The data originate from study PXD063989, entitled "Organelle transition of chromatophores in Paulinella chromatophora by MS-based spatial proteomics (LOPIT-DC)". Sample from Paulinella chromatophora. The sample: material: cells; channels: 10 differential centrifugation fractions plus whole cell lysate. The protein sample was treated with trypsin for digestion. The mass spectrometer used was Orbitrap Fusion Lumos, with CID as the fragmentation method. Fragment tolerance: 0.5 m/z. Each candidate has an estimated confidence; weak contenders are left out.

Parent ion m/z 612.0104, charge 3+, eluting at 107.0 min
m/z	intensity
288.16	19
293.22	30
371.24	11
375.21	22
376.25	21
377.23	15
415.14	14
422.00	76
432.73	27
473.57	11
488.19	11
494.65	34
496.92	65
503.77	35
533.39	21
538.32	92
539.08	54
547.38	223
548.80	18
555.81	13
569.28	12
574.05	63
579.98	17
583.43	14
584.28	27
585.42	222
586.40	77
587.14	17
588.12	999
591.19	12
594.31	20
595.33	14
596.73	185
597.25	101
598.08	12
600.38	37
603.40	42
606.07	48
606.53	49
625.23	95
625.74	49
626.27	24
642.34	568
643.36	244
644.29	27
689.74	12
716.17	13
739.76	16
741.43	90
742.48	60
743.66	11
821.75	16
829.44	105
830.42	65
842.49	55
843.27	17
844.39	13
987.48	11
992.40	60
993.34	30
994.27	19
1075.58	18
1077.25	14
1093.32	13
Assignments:
375.21	y3
585.42	y5
293.22	y5(2+)
642.34	y6
741.43	y7
842.49	y8
422.00	y8(2+)
503.77	y9(2+)
829.44	b5
992.40	b6
547.38	b7(2+)
596.73	b8(2+)
625.23	b9(2+)
538.32	b7-18(2+)
588.12	b8-18(2+)
586.40	y5+i
643.36	y6+i
993.34	b6+i
Peptide matches: {"[TMT6plex]-ELDEIYTVGPISIR": "secure"}
Modifications: a TMT 6/10/11-plex tag on the N-terminus; Formula: C80[13C]4H137N18[15N]O26; Precursor mass error: +0.4 ppm; Intensity explained: 73%; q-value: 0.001; Neutral mass: 1833.009 Da; Residues whose order the peaks leave open: E1-I5, P10-I11, S12-R14